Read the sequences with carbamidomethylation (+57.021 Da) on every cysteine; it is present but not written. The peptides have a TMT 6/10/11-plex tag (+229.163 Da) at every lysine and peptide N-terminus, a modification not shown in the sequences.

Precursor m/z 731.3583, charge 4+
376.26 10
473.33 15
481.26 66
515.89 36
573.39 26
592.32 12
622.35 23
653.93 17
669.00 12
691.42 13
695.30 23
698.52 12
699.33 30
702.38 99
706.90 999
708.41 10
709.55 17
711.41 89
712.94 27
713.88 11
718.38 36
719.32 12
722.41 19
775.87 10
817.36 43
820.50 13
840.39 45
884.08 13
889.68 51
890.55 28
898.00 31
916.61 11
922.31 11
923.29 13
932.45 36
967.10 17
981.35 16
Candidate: QKMDS[+79.9663]DEDEKEGEEEK, 0.98
Monoisotopic mass: 2921.4025 Da; Precursor mass error: +0.6 ppm; Share of listed intensity explained: 67%; Protein's organism: Homo sapiens; Neutral mass: 2921.404 Da
Peak assignments: 481.26 is b4(2+) | 515.89 is b5-H3PO4(2+) | 573.39 is b6-H3PO4(2+) | 695.30 is b8-H3PO4(2+) | 706.90 is precursor-H3PO4(4+) | 718.38 is y8(2+) | 817.36 is b15-H3PO4(3+) | 840.39 is y10(2+) | 898.00 is y11(2+)

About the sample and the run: Sample origin: Homo sapiens. Conditions of this sample: run type: fraction series; strain: Jurkat; material: cells; health: T-cell acute lymphoblastic leukemia cell line; time: 4 hours; tmt channels: vehicle (DMSO) x3, ALV1 1 µM, ALV2 1 µM; fraction: 1. Protein cleavage by trypsin. Precursors were fragmented using CID; instrument: Orbitrap Fusion Lumos. Fragment tolerance: 0.5 m/z.